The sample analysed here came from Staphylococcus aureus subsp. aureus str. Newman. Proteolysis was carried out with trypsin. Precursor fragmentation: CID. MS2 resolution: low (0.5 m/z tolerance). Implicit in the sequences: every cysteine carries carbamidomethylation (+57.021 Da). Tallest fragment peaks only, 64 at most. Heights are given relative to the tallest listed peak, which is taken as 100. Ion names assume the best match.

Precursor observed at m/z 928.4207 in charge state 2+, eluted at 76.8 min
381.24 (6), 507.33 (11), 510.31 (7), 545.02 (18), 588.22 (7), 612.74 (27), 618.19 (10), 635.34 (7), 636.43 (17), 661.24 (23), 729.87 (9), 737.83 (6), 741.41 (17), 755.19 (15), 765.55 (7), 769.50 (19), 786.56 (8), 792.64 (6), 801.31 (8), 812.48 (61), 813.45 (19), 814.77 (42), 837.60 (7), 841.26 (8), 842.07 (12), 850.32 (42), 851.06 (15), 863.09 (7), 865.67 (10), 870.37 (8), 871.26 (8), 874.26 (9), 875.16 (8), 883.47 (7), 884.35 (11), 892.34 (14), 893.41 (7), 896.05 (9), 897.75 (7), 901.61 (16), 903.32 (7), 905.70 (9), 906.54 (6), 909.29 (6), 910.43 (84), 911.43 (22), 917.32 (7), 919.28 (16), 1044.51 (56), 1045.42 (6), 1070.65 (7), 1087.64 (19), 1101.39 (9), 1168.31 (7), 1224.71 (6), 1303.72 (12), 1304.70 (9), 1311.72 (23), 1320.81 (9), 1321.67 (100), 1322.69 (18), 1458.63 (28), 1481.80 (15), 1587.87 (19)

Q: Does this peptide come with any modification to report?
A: Yes, list a heavy SILAC label on K16.

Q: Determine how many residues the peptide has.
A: Length: 16 residues.

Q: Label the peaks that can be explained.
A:
812.48  y7
1087.64  y9
1224.71  y10
612.74  y10(2+)
1321.67  y11
1481.80  y12
814.77  y13(2+)
850.32  y14(2+)
769.50  b7
1044.51  b9
1101.39  b10
1311.72  b12
1458.63  b13
729.87  b13(2+)
1587.87  b14
381.24  y3-NH3
1070.65  y9-NH3
1303.72  y11-H2O
507.33  a5
741.41  a7 or y12(2+)
813.45  y7 isotope
1045.42  b9 isotope
1304.70  y11-H2O isotope
1322.69  y11 isotope

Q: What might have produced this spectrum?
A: GVAFCPHCDGPLFENK(+8.01)
Posterior probability: 99%

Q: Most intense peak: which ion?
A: The signal at m/z 1321.67 corresponds to y11, namely the last 11 residues (PHCDGPLFENK), charge 1+.

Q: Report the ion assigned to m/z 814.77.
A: mz=814.77; ion=y13(2+); description=the last 13 residues (FCPHCDGPLFENK), charge 2+

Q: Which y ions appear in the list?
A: y7, y9, y10, y11, y12, y13 and y14.